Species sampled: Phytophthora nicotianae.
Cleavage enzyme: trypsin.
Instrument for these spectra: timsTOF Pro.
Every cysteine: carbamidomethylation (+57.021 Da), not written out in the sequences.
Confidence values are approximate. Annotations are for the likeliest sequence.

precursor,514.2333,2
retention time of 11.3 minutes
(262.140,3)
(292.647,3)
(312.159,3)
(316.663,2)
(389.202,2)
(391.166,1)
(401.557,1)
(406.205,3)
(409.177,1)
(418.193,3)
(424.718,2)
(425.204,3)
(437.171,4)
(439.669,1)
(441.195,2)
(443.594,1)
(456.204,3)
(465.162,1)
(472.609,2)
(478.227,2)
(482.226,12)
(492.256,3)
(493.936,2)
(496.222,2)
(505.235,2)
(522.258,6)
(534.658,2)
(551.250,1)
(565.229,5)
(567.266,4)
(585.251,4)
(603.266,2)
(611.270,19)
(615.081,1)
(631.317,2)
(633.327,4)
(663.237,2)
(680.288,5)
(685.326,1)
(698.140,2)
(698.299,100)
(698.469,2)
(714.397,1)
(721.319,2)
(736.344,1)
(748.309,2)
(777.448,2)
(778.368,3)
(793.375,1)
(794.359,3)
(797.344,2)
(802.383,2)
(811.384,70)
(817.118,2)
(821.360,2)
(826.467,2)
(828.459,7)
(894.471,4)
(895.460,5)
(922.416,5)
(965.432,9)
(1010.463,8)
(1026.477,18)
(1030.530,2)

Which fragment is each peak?
y2 +KD (262.14), y3 +Y (425.20), y4 +G (482.23), y5 +E (611.27), y6 +S (698.30), y7 +L (811.38), b6 (603.27), y6-18 (680.29), y7-18 (793.38), y7-17 (794.36), b3-18 (312.16), b6-18 (585.25), b7-18 (748.31), int. SEGY (437.17), int. EGYK (478.23)

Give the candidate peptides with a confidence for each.
DTLSEGYKD
Confidence: 99%

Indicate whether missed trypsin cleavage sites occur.
Missed cleavage count: 1; located after K8.

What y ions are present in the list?
y2, y3, y4, y5, y6 and y7.

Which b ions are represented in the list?
b6.